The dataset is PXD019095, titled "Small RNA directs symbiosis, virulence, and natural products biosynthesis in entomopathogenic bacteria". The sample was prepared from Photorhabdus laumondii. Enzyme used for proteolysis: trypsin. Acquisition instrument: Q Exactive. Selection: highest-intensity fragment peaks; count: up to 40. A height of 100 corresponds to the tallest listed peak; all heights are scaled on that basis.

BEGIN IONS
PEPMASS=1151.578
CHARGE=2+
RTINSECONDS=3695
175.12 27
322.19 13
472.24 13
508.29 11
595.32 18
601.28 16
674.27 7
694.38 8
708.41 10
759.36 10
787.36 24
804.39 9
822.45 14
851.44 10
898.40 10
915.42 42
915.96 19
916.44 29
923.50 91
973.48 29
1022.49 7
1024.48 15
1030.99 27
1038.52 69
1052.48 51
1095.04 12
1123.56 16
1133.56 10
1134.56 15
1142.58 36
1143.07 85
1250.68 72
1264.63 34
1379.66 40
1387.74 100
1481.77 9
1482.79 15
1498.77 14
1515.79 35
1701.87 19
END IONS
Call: IKDDEWQHVIDTNLSSVFR - almost certain
Formula: C102H156N28O33
Intensity explained: 89%
Backbone bonds with an ion: 16 of 18
Precursor neutral mass: 2301.141 Da
Assignments: {"y(1)": 175.12, "y(2)": 322.19, "y(4)": 508.29, "y(5)": 595.32, "y(6)": 708.41, "y(7)": 822.45, "y(8)": 923.50, "y(9)": 1038.52, "y(11)": 1250.68, "y(12)": 1387.74, "y(12)(2+)": 694.38, "y(13)": 1515.79, "y(14)": 1701.87, "y(14)(2+)": 851.44, "y(15)(2+)": 915.96, "y(16)(2+)": 973.48, "y(17)(2+)": 1030.99, "y(18)(2+)": 1095.04, "b(4)": 472.24, "b(5)": 601.28, "b(6)": 787.36, "b(7)": 915.42, "b(8)": 1052.48, "b(10)": 1264.63, "b(11)": 1379.66, "y(13)-17": 1498.77, "b(7)-17": 898.40, "a(6)": 759.36, "a(8)": 1024.48, "prec-18(2+)": 1142.58, "prec-17(2+)": 1143.07}